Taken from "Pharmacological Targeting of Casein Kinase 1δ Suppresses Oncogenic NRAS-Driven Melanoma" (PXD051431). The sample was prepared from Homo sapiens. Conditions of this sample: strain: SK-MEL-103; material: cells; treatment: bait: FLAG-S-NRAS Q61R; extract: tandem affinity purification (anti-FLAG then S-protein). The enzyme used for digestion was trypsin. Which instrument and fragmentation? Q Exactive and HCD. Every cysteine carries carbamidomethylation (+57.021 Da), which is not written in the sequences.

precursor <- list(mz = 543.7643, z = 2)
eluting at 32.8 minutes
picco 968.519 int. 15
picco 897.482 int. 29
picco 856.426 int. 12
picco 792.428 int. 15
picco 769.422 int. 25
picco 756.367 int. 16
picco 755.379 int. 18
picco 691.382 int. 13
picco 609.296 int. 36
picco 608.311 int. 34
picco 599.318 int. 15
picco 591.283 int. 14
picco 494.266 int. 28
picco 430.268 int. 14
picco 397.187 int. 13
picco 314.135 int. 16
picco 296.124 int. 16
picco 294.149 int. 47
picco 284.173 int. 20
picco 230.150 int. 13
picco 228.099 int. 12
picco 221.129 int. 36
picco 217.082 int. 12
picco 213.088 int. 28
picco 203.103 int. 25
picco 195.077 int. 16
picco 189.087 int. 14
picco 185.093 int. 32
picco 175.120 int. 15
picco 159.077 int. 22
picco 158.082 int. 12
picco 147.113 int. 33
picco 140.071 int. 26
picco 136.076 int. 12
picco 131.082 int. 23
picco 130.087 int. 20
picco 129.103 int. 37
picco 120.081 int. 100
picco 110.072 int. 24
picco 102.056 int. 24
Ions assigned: 120.08 is imm(F), 294.15 is y2, 129.10 is y1-H2O, 608.31 is y5, 147.11 is y1, 494.27 is y4, 213.09 is b2-H2O, 203.10 is a2, 102.06 is a1, 130.09 is y1-NH3, 755.38 is y6, 314.14 is b3-H2O, 792.43 is y7-CH4SO, 591.28 is y5-NH3, 430.27 is y4-CH4SO, 230.15 is y2-CH4SO, 691.38 is y6-CH4SO, 856.43 is y7
Leading candidate: ETTFNSIM[Oxidation]K, firm
Formula: C46H75N11O17S
Calculated monoisotopic mass: 1085.5063 Da
Cleavages seen: 6 of 8
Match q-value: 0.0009